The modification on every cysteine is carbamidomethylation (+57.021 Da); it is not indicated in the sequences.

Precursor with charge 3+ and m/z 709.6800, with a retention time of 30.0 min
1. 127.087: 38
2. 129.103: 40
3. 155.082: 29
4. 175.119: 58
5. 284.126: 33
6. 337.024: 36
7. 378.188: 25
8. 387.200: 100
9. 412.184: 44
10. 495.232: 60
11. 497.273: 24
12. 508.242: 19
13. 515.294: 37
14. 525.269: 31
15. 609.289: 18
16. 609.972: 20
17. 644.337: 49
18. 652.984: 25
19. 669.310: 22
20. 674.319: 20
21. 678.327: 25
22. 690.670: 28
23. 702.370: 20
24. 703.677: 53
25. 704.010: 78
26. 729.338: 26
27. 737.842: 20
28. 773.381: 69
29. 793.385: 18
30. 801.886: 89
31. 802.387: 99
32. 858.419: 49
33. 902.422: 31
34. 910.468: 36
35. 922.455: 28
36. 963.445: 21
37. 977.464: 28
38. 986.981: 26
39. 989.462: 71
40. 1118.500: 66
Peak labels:
y1: 175.119
y3: 387.200
y4: 515.294
y5: 644.337
y6: 773.381
y7: 902.422
y8: 989.462
y8^2: 495.232
y9: 1118.500
y10^2: 609.289
y12^2: 737.842
y13^2: 801.886
y15^2: 922.455
y16^2: 986.981
y17^3: 690.670
b2: 155.082
b3: 284.126
b4: 412.184
b5: 525.269
b8: 910.468
y6-18^2: 378.188
b5-17: 508.242
b12-17^2: 669.310
a2: 127.087
a5: 497.273
prec-18^3: 703.677
prec-17^3: 704.010
y13^2 13C: 802.387
Suggested sequence: GPEQIKQEVESEEEKPDR, 0.99
Mods: none
Chemical formula: C88H143N25O36
Calculated mass: 2126.0128 Da
Share of listed intensity explained: 80%
From protein: Cysteine-rich protein 2-binding protein (KAT14, Q9H8E8)
Order not shown by the fragments: Q7-E8, P16-D17

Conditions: Sampled organism(s): Homo sapiens. Protease for the digest: trypsin. Fragmentation by HCD.